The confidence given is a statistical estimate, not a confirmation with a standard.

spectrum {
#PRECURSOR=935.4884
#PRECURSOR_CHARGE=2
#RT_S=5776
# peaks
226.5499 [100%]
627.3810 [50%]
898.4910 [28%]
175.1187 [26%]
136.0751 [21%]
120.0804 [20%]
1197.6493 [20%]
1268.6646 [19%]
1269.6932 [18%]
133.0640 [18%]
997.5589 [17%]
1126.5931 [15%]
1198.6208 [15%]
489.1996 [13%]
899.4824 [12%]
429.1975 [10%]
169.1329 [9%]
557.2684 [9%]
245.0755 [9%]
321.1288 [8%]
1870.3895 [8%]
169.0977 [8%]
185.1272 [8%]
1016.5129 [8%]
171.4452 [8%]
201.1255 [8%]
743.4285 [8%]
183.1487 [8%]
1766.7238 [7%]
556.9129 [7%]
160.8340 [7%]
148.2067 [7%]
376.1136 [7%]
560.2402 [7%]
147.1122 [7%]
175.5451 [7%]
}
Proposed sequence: LMDELAAEVGVDPLEIR - confident
Modifications: none | Intensity explained: 37% | Cleavages seen: 8 of 16 | Precursor neutral mass: 1868.962 Da
Marked peaks:
* 175.12 = y1
* 627.38 = y5
* 898.49 = y8
* 997.56 = y9
* 1126.59 = y10
* 1197.65 = y11
* 1268.66 = y12
* 489.20 = b4
* 376.11 = internal-MDE
* 429.20 = internal-DELA

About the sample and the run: Recorded for this sample: material: tomb wall material. Proteolysis was carried out with trypsin. Instrument and fragmentation method: Orbitrap Exploris 480, HCD.